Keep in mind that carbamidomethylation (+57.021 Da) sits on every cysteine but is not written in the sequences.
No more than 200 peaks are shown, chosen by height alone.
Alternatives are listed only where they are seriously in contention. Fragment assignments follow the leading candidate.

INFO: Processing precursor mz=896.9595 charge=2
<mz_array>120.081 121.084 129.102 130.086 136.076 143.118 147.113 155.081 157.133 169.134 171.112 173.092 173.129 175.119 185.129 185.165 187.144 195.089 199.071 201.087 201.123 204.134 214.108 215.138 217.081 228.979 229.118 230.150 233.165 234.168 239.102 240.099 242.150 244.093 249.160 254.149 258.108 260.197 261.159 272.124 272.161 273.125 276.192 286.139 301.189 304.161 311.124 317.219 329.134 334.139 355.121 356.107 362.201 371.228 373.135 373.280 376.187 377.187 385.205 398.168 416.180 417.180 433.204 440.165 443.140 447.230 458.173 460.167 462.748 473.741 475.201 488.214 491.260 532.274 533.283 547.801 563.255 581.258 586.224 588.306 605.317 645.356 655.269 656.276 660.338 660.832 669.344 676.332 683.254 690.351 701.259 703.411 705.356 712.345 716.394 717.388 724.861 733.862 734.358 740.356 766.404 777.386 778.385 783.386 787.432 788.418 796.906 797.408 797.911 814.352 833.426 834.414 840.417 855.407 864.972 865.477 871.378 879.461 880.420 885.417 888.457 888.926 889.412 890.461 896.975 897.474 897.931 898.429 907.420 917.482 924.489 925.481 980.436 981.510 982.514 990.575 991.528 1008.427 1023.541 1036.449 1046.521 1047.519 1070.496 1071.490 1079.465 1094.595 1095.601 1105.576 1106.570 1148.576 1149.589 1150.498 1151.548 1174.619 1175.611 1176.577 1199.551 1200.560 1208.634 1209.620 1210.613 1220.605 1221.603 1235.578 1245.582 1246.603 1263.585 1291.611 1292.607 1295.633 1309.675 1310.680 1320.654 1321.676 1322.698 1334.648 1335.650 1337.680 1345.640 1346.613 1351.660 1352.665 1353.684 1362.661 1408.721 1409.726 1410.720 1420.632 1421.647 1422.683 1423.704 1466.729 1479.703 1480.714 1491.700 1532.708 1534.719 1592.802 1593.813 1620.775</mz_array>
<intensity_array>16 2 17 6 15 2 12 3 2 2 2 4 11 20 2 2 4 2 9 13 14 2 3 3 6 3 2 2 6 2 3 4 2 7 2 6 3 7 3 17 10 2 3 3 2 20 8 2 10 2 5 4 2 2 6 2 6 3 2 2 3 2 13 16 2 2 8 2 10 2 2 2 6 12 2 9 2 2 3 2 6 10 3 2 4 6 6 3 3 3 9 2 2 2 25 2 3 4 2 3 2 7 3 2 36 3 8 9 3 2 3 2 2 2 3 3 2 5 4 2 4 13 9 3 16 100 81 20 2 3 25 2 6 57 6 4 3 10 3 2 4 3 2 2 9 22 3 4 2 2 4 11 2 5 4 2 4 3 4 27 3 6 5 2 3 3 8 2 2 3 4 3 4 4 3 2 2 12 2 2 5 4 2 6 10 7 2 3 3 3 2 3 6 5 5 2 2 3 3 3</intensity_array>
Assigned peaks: 120.08 immonium F | 121.08 immonium F isotope | 129.10 y(1)-H2O | 130.09 y(1)-NH3 | 147.11 y(1) | 173.09 a(2) | 201.09 b(2) | 260.20 y(2) | 272.12 b(3) | 273.13 b(3) isotope | 373.28 y(3) | 385.21 b(4) | 788.42 y(13)-NH3 2+ | 796.91 y(13) 2+ | 797.41 y(13) 2+ isotope | 797.91 y(13) 2+ 2nd isotope | 888.46 precursor-NH3 2+ | 917.48 y(7) | 1046.52 y(8) | 1047.52 y(8) isotope | 1148.58 a(10) | 1174.62 y(9) | 1176.58 b(10) | 1291.61 b(11) | 1292.61 b(11) isotope | 1321.68 y(10) | 1408.72 y(11) | 1409.73 y(11) isotope | 1410.72 y(11) 2nd isotope | 1420.63 b(12) | 1421.65 b(12) isotope | 1592.80 y(13) | 1593.81 y(13) isotope
Best match: AEALSFKENWDEILK
Confidence: 90%
Chemical formula: C82H125N19O26
Monoisotopic mass: 1791.9043 Da
Precursor error: +0.1 ppm
Matched intensity: 14%
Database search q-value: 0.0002
Neutral mass: 1791.904 Da
Residues the ladder does not order: A1-E2, N9-W10

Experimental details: Sample conditions: organism: Metallosphaera javensis; material: whole cells; treatment: none (host monoculture). Digestion protease: trypsin. Precursors were fragmented using HCD; instrument: Orbitrap Exploris 480.